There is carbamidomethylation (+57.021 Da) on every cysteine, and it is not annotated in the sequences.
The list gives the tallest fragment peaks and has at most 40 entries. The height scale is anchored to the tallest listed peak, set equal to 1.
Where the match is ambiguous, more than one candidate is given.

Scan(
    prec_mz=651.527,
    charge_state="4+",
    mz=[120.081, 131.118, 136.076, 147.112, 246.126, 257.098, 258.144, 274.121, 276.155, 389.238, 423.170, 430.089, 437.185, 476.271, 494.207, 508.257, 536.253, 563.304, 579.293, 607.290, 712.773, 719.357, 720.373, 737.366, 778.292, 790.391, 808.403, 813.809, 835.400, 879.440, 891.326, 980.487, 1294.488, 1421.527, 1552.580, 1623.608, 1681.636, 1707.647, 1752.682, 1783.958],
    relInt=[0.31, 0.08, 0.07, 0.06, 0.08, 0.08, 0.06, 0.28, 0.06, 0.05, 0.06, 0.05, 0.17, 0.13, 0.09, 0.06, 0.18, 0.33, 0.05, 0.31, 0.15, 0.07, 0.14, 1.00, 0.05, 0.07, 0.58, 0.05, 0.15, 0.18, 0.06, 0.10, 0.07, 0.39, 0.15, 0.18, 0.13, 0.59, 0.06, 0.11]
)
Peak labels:
147.112,y1 +K
276.155,y2 +E
389.238,y3 +L
476.271,y4 +S
563.304,y5 +S
737.366,y7 +SS
808.403,y8 +A
879.440,y9 +A
980.487,y10 +T
274.121,b2 +LC
437.185,b3 +Y
536.253,b4 +V
607.290,b5 +A
720.373,b6 +L
835.400,b7 +D
1421.527,b11
1623.608,b13 +MA
258.144,y2-H2O
719.357,y7-H2O
790.391,y8-H2O
246.126,a2
508.257,a4
579.293,a5
423.170,CYV internal
494.207,CYVA internal
120.081,imm F
136.076,imm Y
What it could be:
1) LCYVALDFEQEMATAASSSSLEK and an iron(III) ion in place of three protons (+52.911 Da), position not fixed by the fragments - 0.90

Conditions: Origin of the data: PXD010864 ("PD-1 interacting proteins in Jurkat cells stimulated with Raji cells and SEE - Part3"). Sample source (organism): Homo sapiens. Experimental condition: strain: Jurkat T cells with Raji B cells; material: cell lysate; extract: Strep-Tactin affinity purification of PD-1 complexes. Digestion protease: trypsin. The experiment used Orbitrap Fusion Lumos as its mass spectrometer. Note that fragments of known charge are reported as if singly charged.